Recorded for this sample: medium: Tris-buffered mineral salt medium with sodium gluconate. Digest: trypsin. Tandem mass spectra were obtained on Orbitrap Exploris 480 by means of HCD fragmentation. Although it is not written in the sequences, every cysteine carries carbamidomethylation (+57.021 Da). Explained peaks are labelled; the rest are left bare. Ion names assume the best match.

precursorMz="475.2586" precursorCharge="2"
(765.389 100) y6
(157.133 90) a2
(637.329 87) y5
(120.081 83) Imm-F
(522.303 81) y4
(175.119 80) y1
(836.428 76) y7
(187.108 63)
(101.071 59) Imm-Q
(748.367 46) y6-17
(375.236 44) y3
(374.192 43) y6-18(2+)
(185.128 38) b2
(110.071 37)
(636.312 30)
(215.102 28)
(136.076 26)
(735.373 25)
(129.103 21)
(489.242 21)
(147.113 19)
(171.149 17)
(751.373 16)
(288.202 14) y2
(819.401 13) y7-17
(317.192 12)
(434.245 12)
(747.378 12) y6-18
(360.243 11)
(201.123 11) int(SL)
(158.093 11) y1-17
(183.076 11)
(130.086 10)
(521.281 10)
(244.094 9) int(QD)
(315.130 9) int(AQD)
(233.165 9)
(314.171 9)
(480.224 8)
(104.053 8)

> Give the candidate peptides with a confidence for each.
1) LAQDFSLR (confidence 0.99)

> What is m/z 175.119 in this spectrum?
The annotation at m/z 175.119 is y1, which stands for the last residue (R), charge 1+.

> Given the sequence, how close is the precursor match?
Theory gives m/z 475.2587; the error is then -0.2 ppm.

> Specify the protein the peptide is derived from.
DNA topoisomerase 4 subunit A (parC, Q1LKD0), residues 98 to 105.

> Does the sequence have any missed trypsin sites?
No.